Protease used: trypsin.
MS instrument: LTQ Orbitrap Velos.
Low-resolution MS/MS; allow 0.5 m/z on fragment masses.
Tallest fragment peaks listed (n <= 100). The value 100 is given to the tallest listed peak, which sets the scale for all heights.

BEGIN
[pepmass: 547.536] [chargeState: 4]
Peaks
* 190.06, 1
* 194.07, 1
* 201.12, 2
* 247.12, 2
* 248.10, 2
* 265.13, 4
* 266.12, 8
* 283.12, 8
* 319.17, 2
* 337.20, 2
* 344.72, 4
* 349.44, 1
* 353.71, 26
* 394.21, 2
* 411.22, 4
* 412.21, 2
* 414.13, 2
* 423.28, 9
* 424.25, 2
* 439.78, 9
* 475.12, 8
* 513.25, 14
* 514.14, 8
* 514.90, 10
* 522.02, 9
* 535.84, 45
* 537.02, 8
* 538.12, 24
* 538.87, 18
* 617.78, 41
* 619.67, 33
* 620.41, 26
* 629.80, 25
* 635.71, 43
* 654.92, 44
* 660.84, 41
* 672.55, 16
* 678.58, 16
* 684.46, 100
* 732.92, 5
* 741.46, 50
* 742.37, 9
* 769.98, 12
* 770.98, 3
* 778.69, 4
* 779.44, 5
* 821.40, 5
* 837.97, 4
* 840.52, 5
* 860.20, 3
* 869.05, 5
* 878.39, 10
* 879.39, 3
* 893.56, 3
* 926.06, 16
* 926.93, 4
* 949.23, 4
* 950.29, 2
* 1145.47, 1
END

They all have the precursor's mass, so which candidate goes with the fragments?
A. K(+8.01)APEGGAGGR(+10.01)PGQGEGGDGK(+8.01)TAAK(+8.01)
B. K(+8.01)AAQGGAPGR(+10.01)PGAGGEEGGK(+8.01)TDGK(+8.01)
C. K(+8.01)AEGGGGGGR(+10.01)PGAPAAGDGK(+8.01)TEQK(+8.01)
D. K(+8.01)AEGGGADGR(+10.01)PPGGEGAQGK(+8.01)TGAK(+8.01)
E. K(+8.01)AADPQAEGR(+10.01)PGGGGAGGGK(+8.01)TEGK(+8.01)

Candidate C: K(+8.01)AEGGGGGGR(+10.01)PGAPAAGDGK(+8.01)TEQK(+8.01). Tally of matched b and y ions: 12 for A, 6 for B, 27 for C, 17 for D and 10 for E.

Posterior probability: 99%
Annotation: y2-H2O at 265.13; y2-NH3 at 266.12; b3-H2O at 319.17; b3 at 337.20; y6++ at 353.71; y7++ at 411.22; b10++ or a5 at 423.28; y8++ at 439.78; y4 at 513.25; b13++ at 535.84; y21+++ at 617.78; b15++ at 619.67; b22+++ at 635.71; y22-H2O+++ or b16++ at 654.92; y22+++ at 660.84; b23+++ or y23-H2O+++ at 678.58; b18++ at 741.46; b19++ at 769.98; y7 at 821.40; b20++ at 837.97; y18++ at 840.52; y19++ at 869.05; y8 at 878.39; y8 isotope at 879.39; y21++ at 926.06